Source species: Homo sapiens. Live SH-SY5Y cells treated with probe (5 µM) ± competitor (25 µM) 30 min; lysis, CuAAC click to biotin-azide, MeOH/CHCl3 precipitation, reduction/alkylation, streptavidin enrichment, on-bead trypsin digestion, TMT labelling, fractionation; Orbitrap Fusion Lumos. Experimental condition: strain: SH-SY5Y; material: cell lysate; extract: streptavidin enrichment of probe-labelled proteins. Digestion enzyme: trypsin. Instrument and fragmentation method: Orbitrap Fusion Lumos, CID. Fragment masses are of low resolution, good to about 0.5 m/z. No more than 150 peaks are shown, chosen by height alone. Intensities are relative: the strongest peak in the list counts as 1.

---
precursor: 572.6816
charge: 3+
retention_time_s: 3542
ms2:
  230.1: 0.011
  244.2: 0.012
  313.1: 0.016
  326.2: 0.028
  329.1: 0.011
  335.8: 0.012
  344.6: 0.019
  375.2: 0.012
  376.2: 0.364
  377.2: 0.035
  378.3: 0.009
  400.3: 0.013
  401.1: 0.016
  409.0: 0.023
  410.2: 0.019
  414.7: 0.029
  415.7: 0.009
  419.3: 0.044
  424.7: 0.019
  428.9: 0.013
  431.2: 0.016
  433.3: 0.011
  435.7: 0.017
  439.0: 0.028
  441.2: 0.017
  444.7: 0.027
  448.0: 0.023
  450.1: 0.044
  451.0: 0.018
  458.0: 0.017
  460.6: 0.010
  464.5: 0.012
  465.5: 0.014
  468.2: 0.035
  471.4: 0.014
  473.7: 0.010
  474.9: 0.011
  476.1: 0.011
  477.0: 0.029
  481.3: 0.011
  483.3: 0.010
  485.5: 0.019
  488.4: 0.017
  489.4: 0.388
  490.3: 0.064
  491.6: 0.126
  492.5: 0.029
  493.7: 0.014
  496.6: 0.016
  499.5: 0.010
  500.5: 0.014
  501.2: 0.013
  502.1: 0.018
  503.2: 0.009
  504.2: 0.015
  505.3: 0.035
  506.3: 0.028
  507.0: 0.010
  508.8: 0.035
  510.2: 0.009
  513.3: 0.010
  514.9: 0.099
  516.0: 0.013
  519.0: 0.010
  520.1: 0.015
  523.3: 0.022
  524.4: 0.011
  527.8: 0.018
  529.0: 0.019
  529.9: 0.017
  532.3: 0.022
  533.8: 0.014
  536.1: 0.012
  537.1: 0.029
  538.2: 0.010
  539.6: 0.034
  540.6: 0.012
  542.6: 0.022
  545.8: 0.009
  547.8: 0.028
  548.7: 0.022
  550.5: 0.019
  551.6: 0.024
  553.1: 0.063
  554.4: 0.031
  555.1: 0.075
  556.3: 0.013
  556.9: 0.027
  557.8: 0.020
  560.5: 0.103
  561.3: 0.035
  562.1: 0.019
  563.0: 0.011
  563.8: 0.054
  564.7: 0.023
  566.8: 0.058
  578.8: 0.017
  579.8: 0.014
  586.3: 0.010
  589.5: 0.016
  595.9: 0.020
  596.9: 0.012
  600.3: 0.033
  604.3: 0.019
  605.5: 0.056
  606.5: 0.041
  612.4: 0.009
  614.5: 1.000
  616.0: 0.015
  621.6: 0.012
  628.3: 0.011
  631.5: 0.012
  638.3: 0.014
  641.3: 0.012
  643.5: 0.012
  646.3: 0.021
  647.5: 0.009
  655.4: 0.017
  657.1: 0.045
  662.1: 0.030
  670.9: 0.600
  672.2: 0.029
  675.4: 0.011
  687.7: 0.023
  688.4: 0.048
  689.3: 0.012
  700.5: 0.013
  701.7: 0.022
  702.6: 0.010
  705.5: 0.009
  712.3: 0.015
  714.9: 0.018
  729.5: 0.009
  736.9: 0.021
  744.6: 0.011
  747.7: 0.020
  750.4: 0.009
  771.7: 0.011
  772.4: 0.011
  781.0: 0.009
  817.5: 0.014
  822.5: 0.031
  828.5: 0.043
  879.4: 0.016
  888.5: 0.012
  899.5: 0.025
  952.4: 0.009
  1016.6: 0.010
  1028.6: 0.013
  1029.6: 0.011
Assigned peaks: y1 = 376.2, y2 = 489.4, y3 = 560.5, y4 = 688.4, b5 = 828.5, b5++ = 414.7, b6 = 899.5, b7++ = 514.9, b9++ = 614.5, b10++ = 670.9, y1 isotope = 377.2, y2 isotope = 490.3, y3 isotope = 561.3, y4 isotope = 689.3
Best match: K[TMT6plex]EELVAEQAIK[TMT6plex] (prob. 0.60); alternatively K[TMT6plex]EELVAEQALK[TMT6plex] (prob. 0.30)
The sequence fits with Ile and with Leu.